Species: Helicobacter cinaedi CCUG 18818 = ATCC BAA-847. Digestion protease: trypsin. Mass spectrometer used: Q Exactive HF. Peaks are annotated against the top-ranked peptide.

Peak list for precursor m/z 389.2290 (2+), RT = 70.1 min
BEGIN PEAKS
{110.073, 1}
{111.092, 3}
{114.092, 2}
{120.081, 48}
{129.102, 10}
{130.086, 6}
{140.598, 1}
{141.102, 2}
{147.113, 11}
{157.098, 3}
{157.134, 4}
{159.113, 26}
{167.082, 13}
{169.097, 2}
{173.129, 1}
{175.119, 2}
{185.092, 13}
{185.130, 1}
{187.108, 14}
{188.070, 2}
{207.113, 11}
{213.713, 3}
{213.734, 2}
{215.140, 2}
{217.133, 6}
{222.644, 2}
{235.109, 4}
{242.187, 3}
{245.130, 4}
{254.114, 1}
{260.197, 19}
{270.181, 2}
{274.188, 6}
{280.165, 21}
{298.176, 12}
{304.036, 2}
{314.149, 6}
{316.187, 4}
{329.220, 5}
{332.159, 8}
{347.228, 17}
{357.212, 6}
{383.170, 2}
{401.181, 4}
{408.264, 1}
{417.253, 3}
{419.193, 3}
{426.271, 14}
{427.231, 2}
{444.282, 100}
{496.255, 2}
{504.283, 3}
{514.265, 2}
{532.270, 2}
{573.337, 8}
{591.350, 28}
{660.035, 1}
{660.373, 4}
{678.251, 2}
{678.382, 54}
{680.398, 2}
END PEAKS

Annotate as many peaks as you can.
147.113 [y1+ +K]; 260.197 [y2+ +L]; 347.228 [y3+ +S]; 444.282 [y4+ +P]; 222.644 [y4++]; 591.350 [y5+ +F]; 678.382 [y6+ +S]; 187.108 [b2+ +VS]; 129.102 [y1-H2O+]; 130.086 [y1-NH3+]; 242.187 [y2-H2O+]; 329.220 [y3-H2O+]; 426.271 [y4-H2O+]; 573.337 [y5-H2O+]; 660.373 [y6-H2O+]; 169.097 [b2-H2O+]; 159.113 [a2+]; 157.098 [internal-PS-CO]; 167.082 [internal-PS-H2O]; 185.092 [internal-PS]; 207.113 [internal-SF-CO]; 217.133 [internal-FP-CO]; 235.109 [internal-SF]; 245.130 [internal-FP]; 280.165 [internal-PSL-H2O]; 298.176 [internal-PSL]; 314.149 [internal-SFP-H2O]; 332.159 [internal-SFP]; 419.193 [internal-SFPS]; 120.081 [imm. F]

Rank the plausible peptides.
VSFPSLK
Match confidence: almost certain

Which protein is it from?
Molybdopterin molybdenumtransferase (moeA_2, A0AAI8MNR8), residues 116 to 122.

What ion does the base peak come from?
m/z: 444.282 | Ion: y4+ | Description: the last 4 residues (PSLK), charge 1+

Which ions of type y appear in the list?
y1, y2, y3, y4, y5 and y6.

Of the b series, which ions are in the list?
b2.